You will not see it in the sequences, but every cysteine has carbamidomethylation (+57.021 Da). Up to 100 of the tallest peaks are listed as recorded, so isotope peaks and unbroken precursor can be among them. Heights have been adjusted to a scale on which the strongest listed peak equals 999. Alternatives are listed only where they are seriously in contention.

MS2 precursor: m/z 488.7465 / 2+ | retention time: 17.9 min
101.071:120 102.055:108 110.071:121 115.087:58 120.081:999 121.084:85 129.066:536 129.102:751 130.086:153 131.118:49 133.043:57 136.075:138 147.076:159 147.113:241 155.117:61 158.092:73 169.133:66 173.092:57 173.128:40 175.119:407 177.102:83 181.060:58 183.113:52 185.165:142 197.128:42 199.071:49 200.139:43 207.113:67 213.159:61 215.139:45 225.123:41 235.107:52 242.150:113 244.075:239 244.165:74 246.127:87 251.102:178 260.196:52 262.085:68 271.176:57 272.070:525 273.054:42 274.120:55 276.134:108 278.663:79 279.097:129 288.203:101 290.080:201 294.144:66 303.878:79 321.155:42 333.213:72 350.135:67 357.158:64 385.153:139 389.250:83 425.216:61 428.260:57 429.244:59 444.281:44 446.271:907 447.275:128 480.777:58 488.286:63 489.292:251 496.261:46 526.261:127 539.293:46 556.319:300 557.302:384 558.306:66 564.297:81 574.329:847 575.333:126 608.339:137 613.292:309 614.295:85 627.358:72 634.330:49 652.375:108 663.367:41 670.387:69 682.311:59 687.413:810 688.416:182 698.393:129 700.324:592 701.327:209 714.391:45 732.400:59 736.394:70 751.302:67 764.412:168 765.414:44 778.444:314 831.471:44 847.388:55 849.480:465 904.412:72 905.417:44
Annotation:
* 101.071 = Imm-Q
* 102.055 = a1
* 133.043 = Imm-C(cam)
* 158.092 = y1-NH3
* 175.119 = y1
* 262.085 = a2
* 271.176 = y2-NH3
* 272.070 = b2-H2O
* 278.663 = y5-H2O^2
* 288.203 = y2
* 290.080 = b2
* 385.153 = b3-H2O
* 389.250 = y3
* 428.260 = y4-H2O
* 429.244 = y4-NH3
* 446.271 = y4
* 447.275 = y4 iso1
* 556.319 = y5-H2O
* 557.302 = y5-NH3
* 558.306 = y5-NH3 iso1
* 574.329 = y5
* 575.333 = y5 iso1
* 670.387 = y6-NH3
* 687.413 = y6
* 688.416 = y6 iso1
Peptide: ECLQGTIR
Probability correct: 99%
Formula: C39H69N13O14S | Theoretical neutral mass: 975.4808 Da | Precursor mass error: -2.4 ppm | Protein: RanBP-type and C3HC4-type zinc finger-containing protein 1 (RBCK1, Q9BYM8) | Taxon: Homo sapiens | Neutral mass: 975.478 Da | Order taken from the database: E1-C2

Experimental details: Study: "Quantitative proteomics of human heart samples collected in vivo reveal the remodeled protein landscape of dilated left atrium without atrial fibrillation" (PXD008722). Origin (species): Homo sapiens. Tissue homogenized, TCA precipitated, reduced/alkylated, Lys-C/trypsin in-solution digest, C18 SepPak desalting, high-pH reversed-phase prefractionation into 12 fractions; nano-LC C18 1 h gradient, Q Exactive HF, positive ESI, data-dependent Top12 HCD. The sample: material: right atrium biopsy; clinical group: mitral valve regurgitation; fraction: 3. Proteins were digested with trypsin. MS/MS fragmentation: HCD.